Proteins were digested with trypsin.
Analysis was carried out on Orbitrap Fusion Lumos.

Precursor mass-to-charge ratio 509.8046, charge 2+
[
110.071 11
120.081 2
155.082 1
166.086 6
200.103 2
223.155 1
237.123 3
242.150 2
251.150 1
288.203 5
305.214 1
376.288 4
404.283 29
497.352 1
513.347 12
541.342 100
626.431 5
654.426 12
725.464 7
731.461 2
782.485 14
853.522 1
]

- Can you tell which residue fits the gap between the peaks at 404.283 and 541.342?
  A gap of 137.059 fits histidine (H), residue mass 137.059.

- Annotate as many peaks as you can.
  166.086 y1 +F, 237.123 y2 +A, 404.283 b1 +[TMTpro]-V, 541.342 b2 +H, 654.426 b3 +I, 725.464 b4 +A, 782.485 b5 +G, 853.522 b6 +A, 376.288 a1, 513.347 a2, 626.431 a3, 200.103 int. AGA, 223.155 int. HI-28, 242.150 int. IAG, 251.150 int. HI, 110.071 immonium H, 120.081 immonium F, 305.214 whole tag

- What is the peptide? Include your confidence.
  [TMTpro]-VHIAGAF (almost certain)